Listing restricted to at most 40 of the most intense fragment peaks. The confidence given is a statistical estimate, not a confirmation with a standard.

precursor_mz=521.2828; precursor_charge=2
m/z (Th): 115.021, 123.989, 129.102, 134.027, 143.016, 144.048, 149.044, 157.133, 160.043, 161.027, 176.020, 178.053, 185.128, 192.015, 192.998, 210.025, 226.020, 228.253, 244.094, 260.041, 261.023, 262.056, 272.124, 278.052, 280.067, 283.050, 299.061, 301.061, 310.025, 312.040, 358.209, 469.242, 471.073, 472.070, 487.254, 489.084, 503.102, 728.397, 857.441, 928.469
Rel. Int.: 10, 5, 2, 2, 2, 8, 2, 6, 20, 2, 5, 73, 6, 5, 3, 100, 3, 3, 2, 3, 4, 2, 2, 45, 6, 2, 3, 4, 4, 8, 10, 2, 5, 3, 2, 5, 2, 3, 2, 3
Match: IAEAAVEPNK
Chance of being right: 85%
Close rivals: -
Mods: none
Chemical formula: C45H76N12O16
Precursor error: +0.8 ppm
Explained intensity: 10%
Backbone bonds with an ion: 5 of 9
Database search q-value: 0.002
Precursor neutral mass: 1040.551 Da
Residues the ladder does not order: A4-V6, P8-K10
Fragment matches:
- 129.102: y1-H2O
- 157.133: a2
- 185.128: b2
- 358.209: y3
- 469.242: y4-H2O
- 487.254: y4
- 728.397: y7
- 857.441: y8
- 928.469: y9

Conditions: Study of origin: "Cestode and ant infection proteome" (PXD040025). Sample from Temnothorax nylanderi. The digest was prepared with trypsin. Peptides were fragmented with HCD and the spectra were recorded on Q Exactive HF.